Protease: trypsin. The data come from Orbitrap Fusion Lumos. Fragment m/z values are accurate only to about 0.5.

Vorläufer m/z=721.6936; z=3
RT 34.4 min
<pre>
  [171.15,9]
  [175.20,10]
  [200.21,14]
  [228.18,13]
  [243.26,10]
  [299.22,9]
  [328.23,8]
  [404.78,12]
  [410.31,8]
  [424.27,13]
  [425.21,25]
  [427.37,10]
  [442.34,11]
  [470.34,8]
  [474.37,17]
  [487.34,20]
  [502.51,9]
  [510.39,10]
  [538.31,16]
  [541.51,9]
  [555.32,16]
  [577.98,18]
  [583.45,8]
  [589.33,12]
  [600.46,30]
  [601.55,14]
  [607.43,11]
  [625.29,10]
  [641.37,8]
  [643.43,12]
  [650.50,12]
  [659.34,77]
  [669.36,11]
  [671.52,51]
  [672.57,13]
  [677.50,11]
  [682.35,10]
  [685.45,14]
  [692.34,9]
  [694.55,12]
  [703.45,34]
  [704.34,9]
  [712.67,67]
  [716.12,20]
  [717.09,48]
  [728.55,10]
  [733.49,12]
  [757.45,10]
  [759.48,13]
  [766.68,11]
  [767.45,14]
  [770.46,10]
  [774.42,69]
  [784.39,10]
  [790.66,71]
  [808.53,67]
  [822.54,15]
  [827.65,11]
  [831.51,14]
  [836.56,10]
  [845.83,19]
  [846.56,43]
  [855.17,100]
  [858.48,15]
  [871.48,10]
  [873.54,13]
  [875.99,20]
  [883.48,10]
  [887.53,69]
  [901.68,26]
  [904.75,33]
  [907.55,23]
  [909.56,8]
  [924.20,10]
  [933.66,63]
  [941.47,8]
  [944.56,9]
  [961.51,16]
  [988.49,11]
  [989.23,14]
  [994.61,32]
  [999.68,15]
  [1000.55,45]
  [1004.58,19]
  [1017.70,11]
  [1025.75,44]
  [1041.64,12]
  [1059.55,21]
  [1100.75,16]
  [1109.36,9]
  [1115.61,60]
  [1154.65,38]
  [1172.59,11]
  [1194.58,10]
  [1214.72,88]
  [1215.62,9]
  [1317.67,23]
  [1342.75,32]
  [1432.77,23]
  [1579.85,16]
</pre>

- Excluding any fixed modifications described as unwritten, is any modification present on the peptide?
  Yes. To report: carbamidomethylation on C10.

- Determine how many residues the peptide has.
  Number of residues: 19.

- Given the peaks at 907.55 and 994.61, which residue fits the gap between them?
  The residue mass of serine (S) is 87.03, which matches the gap of 87.06.

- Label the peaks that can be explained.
  175.20 is y(1) +R | 487.34 is y(4) +QAL | 600.46 is y(5) +I | 671.52 is y(6) +A | 808.53 is y(7) +H | 404.78 is y(7)²⁺ | 907.55 is y(8) +V | 994.61 is y(9) +S | 1154.65 is y(10) +C(cam) | 577.98 is y(10)²⁺ | 1317.67 is y(11) +Y | 659.34 is y(11)²⁺ | 1432.77 is y(12) +D | 717.09 is y(12)²⁺ | 1579.85 is y(13) +F | 790.66 is y(13)²⁺ | 855.17 is y(14)²⁺ +E | 904.75 is y(15)²⁺ +V | 1025.75 is y(18)²⁺ +GQG | 171.15 is b(2) +IG | 299.22 is b(3) +Q | 470.34 is y(4)-NH3 | 583.45 is y(5)-NH3 | 669.36 is b(12)-H2O²⁺ | 328.23 is a(4) | 427.37 is a(5) | 703.45 is a(7) | 601.55 is y(5) 13C | 672.57 is y(6) 13C

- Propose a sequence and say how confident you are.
  IGQGVEFDYC(cam)SVHAIQALR
Match probability: 99%

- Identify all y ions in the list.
  y1, y4, y5, y6, y7, y8, y9, y10, y11, y12, y13, y14, y15 and y18.

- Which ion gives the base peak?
  It is y(14)²⁺ at m/z 855.17: the last 14 residues (EFDYCSVHAIQALR), charge 2+.

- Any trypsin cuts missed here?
  No missed sites.

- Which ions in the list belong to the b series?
  b2 and b3.